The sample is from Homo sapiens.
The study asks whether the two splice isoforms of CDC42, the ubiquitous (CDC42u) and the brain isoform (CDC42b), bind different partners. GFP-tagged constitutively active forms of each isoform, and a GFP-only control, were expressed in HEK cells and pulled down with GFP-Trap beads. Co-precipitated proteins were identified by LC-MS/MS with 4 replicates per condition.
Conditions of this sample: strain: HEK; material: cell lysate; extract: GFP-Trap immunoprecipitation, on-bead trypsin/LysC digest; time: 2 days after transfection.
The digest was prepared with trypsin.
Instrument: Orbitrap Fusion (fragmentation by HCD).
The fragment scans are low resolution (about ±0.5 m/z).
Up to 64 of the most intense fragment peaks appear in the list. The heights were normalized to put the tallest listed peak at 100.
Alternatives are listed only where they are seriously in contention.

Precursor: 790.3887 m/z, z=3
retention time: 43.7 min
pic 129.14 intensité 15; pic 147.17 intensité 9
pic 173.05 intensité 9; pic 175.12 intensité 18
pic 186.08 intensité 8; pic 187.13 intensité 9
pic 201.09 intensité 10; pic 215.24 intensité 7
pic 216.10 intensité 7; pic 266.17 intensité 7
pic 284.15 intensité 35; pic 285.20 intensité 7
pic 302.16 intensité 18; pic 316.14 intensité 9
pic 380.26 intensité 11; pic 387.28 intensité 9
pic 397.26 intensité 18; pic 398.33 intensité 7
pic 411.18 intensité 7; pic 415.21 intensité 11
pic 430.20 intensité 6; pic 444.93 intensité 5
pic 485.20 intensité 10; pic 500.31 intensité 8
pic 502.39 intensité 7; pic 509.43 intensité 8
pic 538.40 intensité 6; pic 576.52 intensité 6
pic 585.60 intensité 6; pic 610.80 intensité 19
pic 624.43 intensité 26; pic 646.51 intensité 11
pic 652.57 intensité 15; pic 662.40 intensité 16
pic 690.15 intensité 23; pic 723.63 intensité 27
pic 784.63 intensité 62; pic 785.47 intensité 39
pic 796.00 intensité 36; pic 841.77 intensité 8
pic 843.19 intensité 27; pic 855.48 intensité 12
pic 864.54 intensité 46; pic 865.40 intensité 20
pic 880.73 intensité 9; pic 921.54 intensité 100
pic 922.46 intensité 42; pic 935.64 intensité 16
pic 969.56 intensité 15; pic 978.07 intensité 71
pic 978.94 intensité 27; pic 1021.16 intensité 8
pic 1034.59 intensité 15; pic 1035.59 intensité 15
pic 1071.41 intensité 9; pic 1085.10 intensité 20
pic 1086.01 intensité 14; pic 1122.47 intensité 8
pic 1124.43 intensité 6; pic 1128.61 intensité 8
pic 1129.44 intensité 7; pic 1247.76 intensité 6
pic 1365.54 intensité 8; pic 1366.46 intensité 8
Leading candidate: LSTLLNHNNDTEEEERLWR (99%)
Molecular formula: C100H157N31O36 | Matched intensity: 55% | Bond coverage: 11 of 18 | Protein: Nipped-B-like protein (NIPBL, Q6KC79) | Residues the ladder does not order: L1-S2, N8-D10, T11-E12, E15-W18
Assignments: 921.54 (y14(2+)), 978.07 (y15(2+)), 784.63 (p-H2O(3+)), 864.54 (y13(2+)), 796.00 (y12(2+)), 284.15 (b3-H2O), 624.43 (y9(2+) or b6-H2O), 690.15 (y16(3+)), 1085.10 (y17(2+)), 175.12 (y1), 397.26 (b4-H2O), 302.16 (b3), 1034.59 (y16(2+)), 652.57 (y15(3+)), 855.48 (y13-H2O(2+)), 415.21 (b4), 380.26 (y5(2+)), 201.09 (b2), 173.05 (a2), 387.28 (a4), 509.43 (y7(2+)), 1122.47 (b10), 398.33 (b4-H2O M+1), 1247.76 (y9), 444.93 (y6(2+))